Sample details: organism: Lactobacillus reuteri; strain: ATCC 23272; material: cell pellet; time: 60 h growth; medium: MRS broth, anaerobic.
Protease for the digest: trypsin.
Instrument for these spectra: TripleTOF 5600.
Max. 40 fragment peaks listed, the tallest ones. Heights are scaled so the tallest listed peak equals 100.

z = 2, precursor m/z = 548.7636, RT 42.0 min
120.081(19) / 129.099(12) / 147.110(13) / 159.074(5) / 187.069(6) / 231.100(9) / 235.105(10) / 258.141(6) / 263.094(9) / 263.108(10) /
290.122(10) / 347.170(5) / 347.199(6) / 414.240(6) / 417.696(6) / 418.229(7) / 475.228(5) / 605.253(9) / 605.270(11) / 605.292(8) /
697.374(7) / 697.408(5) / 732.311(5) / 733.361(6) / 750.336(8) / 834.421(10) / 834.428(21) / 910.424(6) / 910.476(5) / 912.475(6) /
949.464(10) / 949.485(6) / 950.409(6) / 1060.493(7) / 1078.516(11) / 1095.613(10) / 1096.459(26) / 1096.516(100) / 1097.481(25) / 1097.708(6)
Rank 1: FDTKEEAEK
Estimated confidence: 0.99
Theoretical neutral mass: 1095.5084 Da; Precursor error: +3.9 ppm; Bond coverage: 6 of 8; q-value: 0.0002; Source protein: Phosphoenolpyruvate carboxykinase (Lreu_1313, A5VL46); Protein positions: 474-482; Protein's organism: Limosilactobacillus reuteri
Fragment assignments: 120.081 [F immonium], 129.099 [y1-H2O], 147.110 [y1], 235.105 [a2], 258.141 [y2-H2O], 263.108 [b2], 347.199 [y3], 475.228 [y8++], 605.270 [y5], 732.311 [b6-H2O], 733.361 [y6], 750.336 [b6], 834.421 [y7], 949.464 [y8], 950.409 [b8], 1096.516 [prec]